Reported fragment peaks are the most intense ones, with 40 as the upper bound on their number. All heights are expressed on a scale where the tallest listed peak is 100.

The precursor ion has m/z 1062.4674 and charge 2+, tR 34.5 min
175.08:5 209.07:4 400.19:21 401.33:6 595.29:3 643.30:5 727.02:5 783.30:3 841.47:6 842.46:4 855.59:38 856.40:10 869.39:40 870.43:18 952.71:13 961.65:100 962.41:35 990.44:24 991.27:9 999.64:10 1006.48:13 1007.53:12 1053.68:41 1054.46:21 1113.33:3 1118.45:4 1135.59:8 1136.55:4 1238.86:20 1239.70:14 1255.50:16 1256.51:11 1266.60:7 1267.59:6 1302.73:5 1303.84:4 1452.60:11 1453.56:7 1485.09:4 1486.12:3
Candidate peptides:
  TTPDGSIGEMEHPENEPAGR (99%)
Modifications: none | Mass error: -1.1 ppm | Matched intensity: 62% | Bond coverage: 10 of 19 | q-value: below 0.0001 | Protein's organism: Mus musculus
Marked peaks:
ion	m/z
y4+	400.19
y6+	643.30
y8+	869.39
y9+	1006.48
y10+	1135.59
y11+	1266.60
y13+	1452.60
y13++	727.02
y14++	783.30
y16++	855.59
y18++	961.65
b12+	1255.50
p-H2O++	1053.68
y4+ iso1	401.33
y8+ iso1	870.43
y10+ iso1	1136.55
b12+ iso1	1256.51
y11+ iso1	1267.59

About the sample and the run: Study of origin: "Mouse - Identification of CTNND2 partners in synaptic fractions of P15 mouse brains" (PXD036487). The biological material was derived from Mus musculus. Recorded for this sample: strain: Swiss; material: brain synaptic membrane fraction; time: postnatal day 15. Enzymatic digestion was performed using trypsin. Recorded with HCD fragmentation (instrument: Orbitrap Fusion). Fragment tolerance: 0.5 m/z.